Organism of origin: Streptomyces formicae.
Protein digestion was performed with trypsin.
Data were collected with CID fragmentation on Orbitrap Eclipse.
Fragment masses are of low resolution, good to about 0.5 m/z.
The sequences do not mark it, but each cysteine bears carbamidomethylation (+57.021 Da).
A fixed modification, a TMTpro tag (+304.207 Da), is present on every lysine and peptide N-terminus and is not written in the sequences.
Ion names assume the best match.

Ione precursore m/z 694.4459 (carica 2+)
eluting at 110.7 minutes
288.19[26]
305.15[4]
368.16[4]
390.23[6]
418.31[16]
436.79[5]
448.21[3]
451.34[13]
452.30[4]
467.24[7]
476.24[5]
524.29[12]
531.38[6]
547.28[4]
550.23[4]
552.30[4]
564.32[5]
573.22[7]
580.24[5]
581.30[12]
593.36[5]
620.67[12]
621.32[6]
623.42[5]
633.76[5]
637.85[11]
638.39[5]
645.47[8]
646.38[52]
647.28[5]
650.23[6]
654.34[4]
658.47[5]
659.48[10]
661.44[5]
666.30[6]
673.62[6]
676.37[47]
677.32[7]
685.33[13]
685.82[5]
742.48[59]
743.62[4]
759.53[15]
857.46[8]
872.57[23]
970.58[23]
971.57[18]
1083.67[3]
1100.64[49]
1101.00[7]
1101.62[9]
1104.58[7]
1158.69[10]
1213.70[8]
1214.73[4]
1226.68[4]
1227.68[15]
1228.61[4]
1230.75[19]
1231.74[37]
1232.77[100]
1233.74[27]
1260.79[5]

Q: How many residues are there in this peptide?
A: The peptide is 9 residues long.

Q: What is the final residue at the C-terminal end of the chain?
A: Arginine, R.

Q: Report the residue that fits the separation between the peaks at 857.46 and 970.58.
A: The separation is 113.12, consistent with leucine or isoleucine (L/I) at residue mass 113.08.

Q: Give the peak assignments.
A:
742.48: y6
646.38: b3
1100.64: b7
288.19: y2
872.57: b5
970.58: y8
418.31: b1
759.53: b4
685.33: prec-18^2+
857.46: y7
1213.70: b8
531.38: b2
390.23: a1
647.28: b3 13C
1214.73: b8 13C
743.62: y6 13C

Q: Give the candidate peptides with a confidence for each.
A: LLDLIVELR (secure, 99%)

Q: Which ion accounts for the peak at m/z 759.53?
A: m/z 759.53 corresponds to b4, i.e. the first 4 residues (LLDL), charge 1+.